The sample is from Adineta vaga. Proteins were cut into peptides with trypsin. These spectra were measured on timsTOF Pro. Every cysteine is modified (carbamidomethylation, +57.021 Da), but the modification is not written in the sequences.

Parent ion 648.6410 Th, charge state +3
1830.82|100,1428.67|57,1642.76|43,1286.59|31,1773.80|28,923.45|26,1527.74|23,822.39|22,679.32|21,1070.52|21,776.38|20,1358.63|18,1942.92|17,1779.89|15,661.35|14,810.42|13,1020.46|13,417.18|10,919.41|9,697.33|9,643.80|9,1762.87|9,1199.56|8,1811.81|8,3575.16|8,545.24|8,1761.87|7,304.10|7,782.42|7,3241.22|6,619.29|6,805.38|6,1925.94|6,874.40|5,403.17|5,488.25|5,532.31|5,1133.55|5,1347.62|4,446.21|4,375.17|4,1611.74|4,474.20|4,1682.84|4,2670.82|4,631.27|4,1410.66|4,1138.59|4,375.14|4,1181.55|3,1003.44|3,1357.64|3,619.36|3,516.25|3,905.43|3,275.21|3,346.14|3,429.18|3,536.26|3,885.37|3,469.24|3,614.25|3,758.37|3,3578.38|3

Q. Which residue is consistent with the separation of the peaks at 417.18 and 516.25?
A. The distance between the peaks is 99.07, which fits the residue mass of valine (V), 99.07.

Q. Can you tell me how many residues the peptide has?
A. 17 amino acid residues.

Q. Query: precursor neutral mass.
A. The expression (m/z − 1.00728) × 3 evaluates to 1942.901 Da.

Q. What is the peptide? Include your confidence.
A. IGMDVAASEFFDEQEKK
Confidence: 0.99

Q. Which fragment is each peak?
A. y(16)+ at 1830.82 | y(12)+ at 1428.67 | y(14)+ at 1642.76 | y(10)+ at 1286.59 | y(15)+ at 1773.80 | y(7)+ at 923.45 | y(13)+ at 1527.74 | y(11)++ at 679.32 | y(8)+ at 1070.52 | y(6)+ at 776.38 | y(5)+ at 661.35 | b(4)+ at 417.18 | y(10)++ at 643.80 | y(9)+ at 1199.56 | internal GMD at 304.10 | b(9)+ at 874.40 | internal GMDV at 403.17 | a(5)+ at 488.25 | y(4)+ at 532.31 | y(12)-H2O+ at 1410.66 | y(9)-H2O+ at 1181.55 | y(11)+ at 1357.64 | b(5)+ at 516.25 | y(7)-H2O+ at 905.43 | y(2)+ at 275.21 | internal MDV at 346.14 | y(6)-H2O+ at 758.37
Likely co-fragmented peptide: YPIEHGIITNWDDIEK, 3+, precursor 648.32. Ions: y(5)+ at 619.29 | b(6)+ at 697.33 | y(6)+ at 805.38 | b(7)+ at 810.42 | y(7)+ at 919.41 | y(8)+ at 1020.46 | y(9)+ at 1133.55 | b(10)+ at 1138.59 | y(14)+ at 1682.84 | y(15)+ at 1779.89